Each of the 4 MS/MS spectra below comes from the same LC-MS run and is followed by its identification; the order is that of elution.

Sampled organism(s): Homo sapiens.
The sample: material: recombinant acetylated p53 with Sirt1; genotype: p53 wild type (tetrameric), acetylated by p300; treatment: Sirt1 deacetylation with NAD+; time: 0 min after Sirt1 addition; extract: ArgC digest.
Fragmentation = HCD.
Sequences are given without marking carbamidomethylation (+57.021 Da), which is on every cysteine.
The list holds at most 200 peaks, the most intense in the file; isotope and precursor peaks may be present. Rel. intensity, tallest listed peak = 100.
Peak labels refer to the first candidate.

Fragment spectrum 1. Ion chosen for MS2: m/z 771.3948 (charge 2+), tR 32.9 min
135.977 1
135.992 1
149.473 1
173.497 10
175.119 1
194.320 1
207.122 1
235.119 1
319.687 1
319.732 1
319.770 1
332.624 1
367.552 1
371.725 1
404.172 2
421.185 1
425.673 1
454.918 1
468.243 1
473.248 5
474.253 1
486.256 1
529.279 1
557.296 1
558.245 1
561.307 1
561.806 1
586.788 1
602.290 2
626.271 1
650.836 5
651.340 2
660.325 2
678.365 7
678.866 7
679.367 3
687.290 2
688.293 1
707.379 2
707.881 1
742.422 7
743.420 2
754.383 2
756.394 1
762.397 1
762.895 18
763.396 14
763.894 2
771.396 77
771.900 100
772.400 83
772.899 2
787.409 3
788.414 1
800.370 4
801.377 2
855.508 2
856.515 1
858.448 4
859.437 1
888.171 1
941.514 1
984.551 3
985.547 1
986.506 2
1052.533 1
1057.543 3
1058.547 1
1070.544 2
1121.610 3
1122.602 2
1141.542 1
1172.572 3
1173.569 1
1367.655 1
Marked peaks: [(175.119, "y1 +R"), (742.422, "y7"), (855.508, "y8 +L"), (984.551, "y9 +E"), (1121.610, "y10 +H"), (561.307, "y10 2+"), (678.365, "y12 2+ +PH"), (421.185, "b4"), (558.245, "b5 +H"), (687.290, "b6 +E"), (800.370, "b7 +L"), (762.397, "prec-H2O 2+"), (771.396, "prec 2+"), (235.119, "internal PH"), (404.172, "internal HHE"), (561.806, "y10 2+ isotope"), (678.866, "y12 2+ isotope"), (679.367, "y12 2+ 2nd isotope"), (688.293, "b6 isotope"), (743.420, "y7 isotope"), (771.900, "prec 2+ isotope"), (772.400, "prec 2+ 2nd isotope"), (772.899, "prec 2+ 3rd isotope"), (801.377, "b7 isotope"), (856.515, "y8 isotope"), (985.547, "y9 isotope")]
Call: GEPHHELPPGSTKR
Confidence in the match: fairly confident, 90%
Elemental formula: C66H104N22O21 | Share of listed intensity explained: 74% | Cleavages seen: 6 of 13 | Protein: Cellular tumor antigen p53 (TP53, P04637) | Protein positions: 293-306

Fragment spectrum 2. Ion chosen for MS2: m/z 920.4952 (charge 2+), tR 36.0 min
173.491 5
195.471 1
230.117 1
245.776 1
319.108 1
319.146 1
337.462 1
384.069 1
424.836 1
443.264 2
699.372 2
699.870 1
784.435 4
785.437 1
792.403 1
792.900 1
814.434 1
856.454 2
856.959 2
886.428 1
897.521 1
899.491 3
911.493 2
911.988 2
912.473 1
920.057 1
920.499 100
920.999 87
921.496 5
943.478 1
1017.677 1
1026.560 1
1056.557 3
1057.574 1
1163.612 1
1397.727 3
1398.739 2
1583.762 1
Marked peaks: [(784.435, "y7"), (897.521, "y8 +L"), (1026.560, "y9 +E"), (1163.612, "y10 +H"), (1397.727, "y12 +PH"), (699.372, "y12 2+"), (792.403, "y14 2+ +GE"), (856.454, "y15 2+ +K"), (443.264, "b4"), (814.434, "b7 +PHH"), (943.478, "b8 +E"), (1056.557, "b9 +L"), (911.493, "prec-H2O 2+"), (920.499, "prec 2+"), (699.870, "y12 2+ isotope"), (785.437, "y7 isotope"), (792.900, "y14 2+ isotope"), (856.959, "y15 2+ isotope"), (911.988, "prec-H2O 2+ isotope"), (920.999, "prec 2+ isotope"), (921.496, "prec 2+ 2nd isotope"), (1398.739, "y12 isotope")]
Call: KKGEPHHELPPGSTK(ac)R
Confidence in the match: fairly confident, 90%
Elemental formula: C80H130N26O24 | Share of listed intensity explained: 92% | Cleavages seen: 7 of 15 | Protein: Cellular tumor antigen p53 (TP53, P04637) | Protein positions: 291-306

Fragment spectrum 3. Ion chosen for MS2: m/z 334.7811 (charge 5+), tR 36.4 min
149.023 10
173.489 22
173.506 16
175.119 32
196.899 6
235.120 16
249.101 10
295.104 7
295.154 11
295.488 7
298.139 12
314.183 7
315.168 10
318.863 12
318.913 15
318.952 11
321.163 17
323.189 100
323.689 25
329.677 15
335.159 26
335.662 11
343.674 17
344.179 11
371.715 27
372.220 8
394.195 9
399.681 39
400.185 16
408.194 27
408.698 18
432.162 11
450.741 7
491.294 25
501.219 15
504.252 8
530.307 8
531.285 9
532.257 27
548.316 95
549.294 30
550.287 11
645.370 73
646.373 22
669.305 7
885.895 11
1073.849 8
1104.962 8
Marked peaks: [(175.119, "y1 +R"), (491.294, "y4 +STK"), (548.316, "y5 +G"), (645.370, "y6 +P"), (323.189, "y6 2+"), (371.715, "y7 2+ +P"), (315.168, "b3 +KGE"), (343.674, "b6 2+ +PHH"), (408.194, "b7 2+ +E"), (530.307, "y5-H2O"), (531.285, "y5-NH3"), (314.183, "y6-H2O 2+"), (298.139, "b3-NH3"), (532.257, "b5-NH3"), (399.681, "b7-NH3 2+"), (235.120, "internal PH"), (501.219, "internal EPHH"), (323.689, "y6 2+ isotope"), (344.179, "b6 2+ isotope"), (372.220, "y7 2+ isotope"), (400.185, "b7-NH3 2+ isotope"), (408.698, "b7 2+ isotope"), (646.373, "y6 isotope")]
Call: KGEPHHELPPGSTKR
Confidence in the match: confident, 99%
Elemental formula: C72H116N24O22 | Share of listed intensity explained: 67% | Cleavages seen: 8 of 14 | Protein: Cellular tumor antigen p53 (TP53, P04637) | Protein positions: 292-306

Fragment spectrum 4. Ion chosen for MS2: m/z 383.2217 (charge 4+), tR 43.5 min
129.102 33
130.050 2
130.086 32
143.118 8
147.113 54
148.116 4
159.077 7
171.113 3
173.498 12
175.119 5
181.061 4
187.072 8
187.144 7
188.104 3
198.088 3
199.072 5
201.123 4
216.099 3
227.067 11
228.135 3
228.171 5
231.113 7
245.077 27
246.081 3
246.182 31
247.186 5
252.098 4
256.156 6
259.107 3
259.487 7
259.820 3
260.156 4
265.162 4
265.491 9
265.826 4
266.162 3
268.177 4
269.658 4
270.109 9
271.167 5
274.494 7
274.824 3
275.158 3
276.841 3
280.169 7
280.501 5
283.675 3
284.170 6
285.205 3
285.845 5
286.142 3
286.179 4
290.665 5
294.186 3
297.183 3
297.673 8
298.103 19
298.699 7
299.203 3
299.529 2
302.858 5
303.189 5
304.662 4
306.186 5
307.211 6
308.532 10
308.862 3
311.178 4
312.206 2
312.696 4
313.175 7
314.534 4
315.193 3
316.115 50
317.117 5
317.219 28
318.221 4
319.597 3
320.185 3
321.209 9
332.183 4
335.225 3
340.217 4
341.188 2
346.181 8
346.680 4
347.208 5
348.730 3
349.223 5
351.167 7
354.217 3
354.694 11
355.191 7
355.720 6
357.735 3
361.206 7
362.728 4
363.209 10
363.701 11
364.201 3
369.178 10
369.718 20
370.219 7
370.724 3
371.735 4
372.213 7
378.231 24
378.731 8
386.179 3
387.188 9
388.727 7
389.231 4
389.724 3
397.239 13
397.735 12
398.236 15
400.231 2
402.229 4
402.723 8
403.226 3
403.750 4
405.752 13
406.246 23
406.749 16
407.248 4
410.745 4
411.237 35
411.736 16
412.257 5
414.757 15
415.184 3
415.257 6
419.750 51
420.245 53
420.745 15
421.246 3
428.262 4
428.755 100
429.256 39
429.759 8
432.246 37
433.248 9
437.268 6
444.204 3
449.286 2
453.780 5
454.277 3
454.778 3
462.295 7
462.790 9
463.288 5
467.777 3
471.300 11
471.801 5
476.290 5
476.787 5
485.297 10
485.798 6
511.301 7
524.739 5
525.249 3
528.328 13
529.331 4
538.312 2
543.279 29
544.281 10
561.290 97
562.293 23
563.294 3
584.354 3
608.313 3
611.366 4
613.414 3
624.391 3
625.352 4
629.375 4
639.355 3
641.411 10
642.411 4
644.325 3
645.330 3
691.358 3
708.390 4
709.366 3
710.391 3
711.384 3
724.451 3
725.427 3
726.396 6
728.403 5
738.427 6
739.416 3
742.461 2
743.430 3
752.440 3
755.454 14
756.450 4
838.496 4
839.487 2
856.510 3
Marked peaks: [(147.113, "y1 +K"), (246.182, "y2 +V"), (317.219, "y3 +A"), (432.246, "y4 +D"), (561.290, "y5 +E"), (285.205, "b2 +KR"), (528.328, "b4 +KD"), (641.411, "b5 +I"), (321.209, "b5 2+"), (755.454, "b6 +N"), (378.231, "b6 2+"), (856.510, "b7 +T"), (428.755, "b7 2+"), (485.297, "b8 2+ +I"), (129.102, "y1-H2O"), (130.086, "y1-NH3"), (228.171, "y2-H2O"), (543.279, "y5-H2O"), (268.177, "b2-NH3"), (511.301, "b4-NH3"), (256.156, "b4-NH3 2+"), (312.206, "b5-H2O 2+"), (312.696, "b5-NH3 2+"), (738.427, "b6-NH3"), (369.718, "b6-NH3 2+"), (838.496, "b7-H2O"), (419.750, "b7-H2O 2+"), (420.245, "b7-NH3 2+"), (476.290, "b8-H2O 2+"), (476.787, "b8-NH3 2+"), (613.414, "a5"), (143.118, "internal AV-CO"), (159.077, "internal DA-CO"), (171.113, "internal AV"), (187.072, "internal DA"), (188.104, "internal NT-CO"), (198.088, "internal NT-H2O"), (216.099, "internal NT"), (227.067, "internal ED-H2O"), (228.135, "internal IN"), (245.077, "internal ED"), (286.142, "internal DAV"), (298.103, "internal EDA-H2O"), (316.115, "internal EDA"), (400.231, "internal RKD"), (415.184, "internal EDAV"), (148.116, "y1 isotope"), (246.081, "internal ED isotope"), (247.186, "y2 isotope"), (317.117, "internal EDA isotope"), (318.221, "y3 isotope"), (370.219, "b6-NH3 2+ isotope"), (370.724, "b6-NH3 2+ 2nd isotope"), (378.731, "b6 2+ isotope"), (420.745, "b7-NH3 2+ isotope"), (421.246, "b7-NH3 2+ 2nd isotope"), (429.256, "b7 2+ isotope"), (429.759, "b7 2+ 2nd isotope"), (433.248, "y4 isotope"), (485.798, "b8 2+ isotope"), (529.331, "b4 isotope"), (544.281, "y5-H2O isotope"), (562.293, "y5 isotope"), (563.294, "y5 2nd isotope"), (642.411, "b5 isotope")]
Call: KRKDINTIEDAVK
Confidence in the match: confident, 99%
Elemental formula: C65H116N20O22 | Share of listed intensity explained: 58% | Cleavages seen: 10 of 12 | Protein: NAD-dependent protein deacetylase sirtuin-1 (SIRT1, Q96EB6) | Protein positions: 236-248